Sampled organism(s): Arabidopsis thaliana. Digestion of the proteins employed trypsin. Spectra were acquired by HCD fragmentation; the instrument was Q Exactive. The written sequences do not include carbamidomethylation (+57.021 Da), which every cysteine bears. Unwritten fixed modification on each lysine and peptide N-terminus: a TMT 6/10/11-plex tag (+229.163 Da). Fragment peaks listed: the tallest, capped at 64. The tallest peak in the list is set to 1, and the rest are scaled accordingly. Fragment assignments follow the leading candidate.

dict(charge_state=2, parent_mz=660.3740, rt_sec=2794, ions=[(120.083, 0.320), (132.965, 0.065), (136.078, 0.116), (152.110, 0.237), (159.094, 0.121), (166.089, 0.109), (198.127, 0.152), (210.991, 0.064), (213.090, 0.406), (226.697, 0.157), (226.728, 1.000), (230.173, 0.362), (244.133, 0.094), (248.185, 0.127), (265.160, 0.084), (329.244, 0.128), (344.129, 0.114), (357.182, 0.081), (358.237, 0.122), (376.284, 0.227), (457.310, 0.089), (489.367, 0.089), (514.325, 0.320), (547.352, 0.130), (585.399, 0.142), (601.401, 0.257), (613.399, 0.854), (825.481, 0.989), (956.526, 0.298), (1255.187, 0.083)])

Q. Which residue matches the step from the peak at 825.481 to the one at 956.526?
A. Delta = 131.045; match: methionine (M) (residue mass 131.040).

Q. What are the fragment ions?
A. 120.083 -> imm F, 166.089 -> y1, 213.090 -> int(PD), 230.173 -> whole tag, 265.160 -> y2, 344.129 -> int(PDM), 358.237 -> b1, 457.310 -> b2, 514.325 -> b3, 585.399 -> a4, 613.399 -> b4, 825.481 -> b6, 956.526 -> b7

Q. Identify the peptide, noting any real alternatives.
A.
1) QVGVPDMVVF 99%

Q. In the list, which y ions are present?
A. y1 and y2.

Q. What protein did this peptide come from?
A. Elongation factor Tu, chloroplastic (TUFA, P17745), residues 192 to 201 (other genes whose proteins hold it: 2).

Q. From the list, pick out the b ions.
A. b1, b2, b3, b4, b6 and b7.